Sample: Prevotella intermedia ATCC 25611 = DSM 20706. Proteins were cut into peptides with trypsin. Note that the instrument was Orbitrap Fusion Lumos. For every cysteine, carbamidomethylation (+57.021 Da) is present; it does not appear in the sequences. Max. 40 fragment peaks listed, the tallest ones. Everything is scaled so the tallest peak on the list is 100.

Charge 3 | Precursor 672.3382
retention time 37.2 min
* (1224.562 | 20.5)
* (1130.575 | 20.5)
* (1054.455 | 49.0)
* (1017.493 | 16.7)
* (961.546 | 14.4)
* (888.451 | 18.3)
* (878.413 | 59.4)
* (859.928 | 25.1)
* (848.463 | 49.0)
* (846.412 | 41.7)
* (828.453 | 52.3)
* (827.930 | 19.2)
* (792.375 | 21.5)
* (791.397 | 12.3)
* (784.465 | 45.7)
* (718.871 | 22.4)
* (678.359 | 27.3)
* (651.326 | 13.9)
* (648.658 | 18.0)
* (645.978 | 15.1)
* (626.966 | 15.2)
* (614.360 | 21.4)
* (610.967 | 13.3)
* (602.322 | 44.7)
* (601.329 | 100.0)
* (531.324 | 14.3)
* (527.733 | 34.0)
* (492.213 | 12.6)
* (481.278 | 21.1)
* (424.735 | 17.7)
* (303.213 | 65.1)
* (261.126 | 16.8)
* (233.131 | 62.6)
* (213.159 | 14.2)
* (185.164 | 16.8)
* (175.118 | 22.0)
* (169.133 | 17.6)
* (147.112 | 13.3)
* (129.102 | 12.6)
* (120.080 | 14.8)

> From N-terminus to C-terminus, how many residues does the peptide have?
18 residues in total.

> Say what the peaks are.
175.118 -> y1 +R; 303.213 -> y2 +K; 531.324 -> y4 +LD; 678.359 -> y5 +M[Oxidation]; 848.463 -> y7 +GL; 424.735 -> y7++; 961.546 -> y8 +L; 481.278 -> y8++; 791.397 -> y14++; 859.928 -> y15++ +H; 648.658 -> y17+++ +PQ; 261.126 -> b5++; 1054.455 -> b10; 527.733 -> b10++; 1224.562 -> b12 +LG; 614.360 -> y5-CH4SO; 784.465 -> y7-CH4SO; 827.930 -> y15-CH4SO++; 120.080 -> Imm-F

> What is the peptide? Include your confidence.
APQHSVGDFDLGLM[Oxidation]LDKR [0.99]